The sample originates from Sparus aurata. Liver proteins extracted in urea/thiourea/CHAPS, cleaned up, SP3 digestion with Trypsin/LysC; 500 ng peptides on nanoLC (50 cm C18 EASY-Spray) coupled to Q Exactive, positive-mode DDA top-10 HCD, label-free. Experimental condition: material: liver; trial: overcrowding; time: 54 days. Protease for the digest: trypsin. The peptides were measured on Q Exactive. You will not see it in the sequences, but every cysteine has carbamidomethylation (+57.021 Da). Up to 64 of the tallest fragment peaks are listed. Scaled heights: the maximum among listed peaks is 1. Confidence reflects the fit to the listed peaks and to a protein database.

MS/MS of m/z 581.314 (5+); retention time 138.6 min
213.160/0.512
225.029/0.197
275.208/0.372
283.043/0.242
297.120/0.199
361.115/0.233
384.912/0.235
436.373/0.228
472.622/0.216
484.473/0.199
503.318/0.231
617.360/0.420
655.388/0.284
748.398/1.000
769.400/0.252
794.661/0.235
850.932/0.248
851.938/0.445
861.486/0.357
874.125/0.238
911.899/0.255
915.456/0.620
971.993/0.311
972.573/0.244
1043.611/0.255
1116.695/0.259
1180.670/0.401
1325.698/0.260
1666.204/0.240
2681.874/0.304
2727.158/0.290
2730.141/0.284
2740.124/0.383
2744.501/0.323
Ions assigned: y2 +KK 275.208, y4 +DI 503.318, y5 +N 617.360, y6 +M 748.398, y7 +I 861.486, b2 +VL 213.160, int MND 361.115
Ranking:
1. VLAAGGRPIIGHLHPEMYEIMNDIKK - 60%